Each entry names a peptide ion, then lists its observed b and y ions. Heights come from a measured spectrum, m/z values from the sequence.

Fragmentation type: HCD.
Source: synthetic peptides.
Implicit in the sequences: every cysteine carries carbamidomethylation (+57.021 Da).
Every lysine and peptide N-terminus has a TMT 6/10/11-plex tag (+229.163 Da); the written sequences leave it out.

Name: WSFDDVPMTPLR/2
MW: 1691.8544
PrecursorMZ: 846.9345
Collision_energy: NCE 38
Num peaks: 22
175.119 36 y1
288.203 1 y2
385.256 20 y3
416.250 31 b1
486.303 6 y4
503.282 15 b2
522.263 1 y9++
617.344 2 y5
650.350 6 b3
714.397 33 y6
765.377 24 b4
813.465 99 y7
880.404 100 b5
928.492 27 y8
979.472 35 b6
1043.519 5 y9
1076.525 3 b7
1190.587 6 y10
1207.566 4 b8
1277.620 18 y11
1308.613 4 b9
1518.750 4 b11

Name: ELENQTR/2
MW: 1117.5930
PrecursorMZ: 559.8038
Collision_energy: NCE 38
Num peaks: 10
175.119 100 y1
276.167 10 y2
359.213 60 b1
472.297 47 b2
518.268 52 y4
601.339 88 b3
647.311 11 y5
715.382 63 b4
760.395 61 y6
843.441 42 b5

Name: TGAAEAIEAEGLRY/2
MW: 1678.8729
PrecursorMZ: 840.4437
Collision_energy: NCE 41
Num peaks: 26
182.081 2 y1
331.218 34 b1
338.182 10 y2
388.239 30 b2
451.266 4 y3
459.276 47 b3
508.288 58 y4
530.314 34 b4
637.330 3 y5
659.356 77 b5
708.367 37 y6
730.393 100 b6
749.907 3 b13++
837.410 5 y7
843.477 29 b7
950.494 5 y8
972.520 22 b8
1021.531 17 y9
1043.557 7 b9
1150.574 5 y10
1172.600 4 b10
1221.611 5 y11
1229.621 4 b11
1292.648 3 y12
1342.705 2 b12
1349.670 9 y13

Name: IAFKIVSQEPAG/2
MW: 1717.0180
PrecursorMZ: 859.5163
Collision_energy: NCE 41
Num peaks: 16
147.076 20 y2
244.129 91 y3
343.254 77 b1
414.291 76 b2
561.360 59 b3
565.889 81 b6++
609.405 69 b7++
673.434 57 b8++
737.955 45 b9++
786.482 11 b10++
918.618 100 b4
1031.702 52 b5
1130.770 27 b6
1217.802 15 b7
1345.861 12 b8
1474.903 8 b9

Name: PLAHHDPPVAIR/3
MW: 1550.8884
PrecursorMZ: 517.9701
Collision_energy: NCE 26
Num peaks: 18
175.119 3 y1
278.184 1 y5++
324.705 2 b4++
326.711 15 y6++
393.235 12 b5++
440.307 1 b2
450.748 100 b6++
452.754 19 y8++
499.274 4 b7++
511.344 9 b3
521.283 2 y9++
555.361 5 y5
597.335 1 b9++
632.854 3 b10++
648.403 23 b4
652.414 64 y6
767.441 8 y7
900.489 6 b6

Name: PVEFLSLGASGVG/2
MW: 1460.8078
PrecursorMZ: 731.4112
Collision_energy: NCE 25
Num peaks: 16
175.108 22 y2
232.129 9 y3
319.161 22 y4
390.198 9 y5
426.291 9 b2
447.220 13 y6
555.334 13 b3
560.304 9 y7
702.402 26 b4
815.486 100 b5
902.518 65 b6
1015.603 48 b7
1072.624 35 b8
1143.661 57 b9
1230.693 26 b10
1287.715 39 b11

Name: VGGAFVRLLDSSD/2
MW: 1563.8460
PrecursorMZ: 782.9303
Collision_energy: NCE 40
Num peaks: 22
134.045 5 y1
221.077 15 y2
308.109 5 y3
329.239 44 b1
386.260 11 b2
443.282 15 b3
458.782 37 b7++
514.319 52 b4
515.324 19 b8++
571.866 8 b9++
629.379 82 b10++
649.304 2 y6
661.387 100 b5
672.896 3 b11++
716.411 7 b12++
760.456 31 b6
805.405 5 y7
904.473 3 y8
1051.542 5 y9
1122.579 6 y10
1179.600 6 y11
1236.622 27 y12